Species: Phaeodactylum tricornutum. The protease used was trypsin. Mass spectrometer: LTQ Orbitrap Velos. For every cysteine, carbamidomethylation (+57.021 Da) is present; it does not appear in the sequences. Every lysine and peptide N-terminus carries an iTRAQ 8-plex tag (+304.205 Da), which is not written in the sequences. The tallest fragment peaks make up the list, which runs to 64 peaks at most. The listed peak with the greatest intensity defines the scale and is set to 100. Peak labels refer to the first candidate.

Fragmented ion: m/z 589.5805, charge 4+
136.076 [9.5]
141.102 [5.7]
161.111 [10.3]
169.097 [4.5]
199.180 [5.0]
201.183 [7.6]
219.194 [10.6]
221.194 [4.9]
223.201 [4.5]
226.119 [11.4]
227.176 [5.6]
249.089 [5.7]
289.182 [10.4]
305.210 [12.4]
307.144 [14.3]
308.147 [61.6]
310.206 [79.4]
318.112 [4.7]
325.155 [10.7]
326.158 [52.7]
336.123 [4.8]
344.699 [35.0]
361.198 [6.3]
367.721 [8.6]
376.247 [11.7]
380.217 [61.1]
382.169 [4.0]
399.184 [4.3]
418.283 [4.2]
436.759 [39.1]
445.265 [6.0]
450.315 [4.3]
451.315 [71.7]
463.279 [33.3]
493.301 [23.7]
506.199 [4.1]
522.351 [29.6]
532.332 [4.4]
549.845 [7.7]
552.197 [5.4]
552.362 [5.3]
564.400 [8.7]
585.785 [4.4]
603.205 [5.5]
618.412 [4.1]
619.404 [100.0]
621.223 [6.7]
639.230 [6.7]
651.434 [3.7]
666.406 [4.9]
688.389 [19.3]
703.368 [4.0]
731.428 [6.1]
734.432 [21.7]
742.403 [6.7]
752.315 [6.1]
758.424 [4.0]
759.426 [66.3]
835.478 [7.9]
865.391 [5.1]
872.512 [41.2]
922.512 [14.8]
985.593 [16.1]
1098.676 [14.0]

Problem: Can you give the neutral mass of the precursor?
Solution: 2354.293 Da, which is the difference m/z − 1.00728 multiplied by 4.

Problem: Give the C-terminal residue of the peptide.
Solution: K (lysine).

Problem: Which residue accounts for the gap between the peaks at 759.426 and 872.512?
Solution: A residue mass of 113.084, that of leucine or isoleucine (L/I), matches the observed gap of 113.086.

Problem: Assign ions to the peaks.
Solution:
| m/z | ion |
|---|---|
| 451.315 | y1+ |
| 522.351 | y2+ |
| 619.404 | y3+ |
| 310.206 | y3++ |
| 734.432 | y4+ |
| 367.721 | y4++ |
| 835.478 | y5+ |
| 922.512 | y6+ |
| 742.403 | y11++ |
| 376.247 | b1+ |
| 463.279 | b2+ |
| 688.389 | b4+ |
| 759.426 | b5+ |
| 872.512 | b6+ |
| 985.593 | b7+ |
| 1098.676 | b8+ |
| 445.265 | b2-H2O+ |
| 532.332 | a3+ |
| 731.428 | a5+ |
| 141.102 | int PA-CO |
| 169.097 | int PA |
| 199.180 | int IL-CO |
| 226.119 | int PQ |
| 227.176 | int IL |
| 249.089 | int TM[+15.9949] |
| 318.112 | int STM[+15.9949]-H2O |
| 336.123 | int STM[+15.9949] |
| 305.210 | tag ion |

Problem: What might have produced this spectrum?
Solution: ASPQAILLSTM[+15.9949]STDPAK, 0.99

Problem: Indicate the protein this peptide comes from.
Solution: eIF3a PCI domain-containing protein (PTTT1_LOCUS14260, A0A8J9S606), residues 132 to 148.

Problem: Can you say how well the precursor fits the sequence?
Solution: -2.0 ppm, based on a calculated m/z of 589.5817.

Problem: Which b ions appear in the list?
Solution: b1, b2, b4, b5, b6, b7 and b8.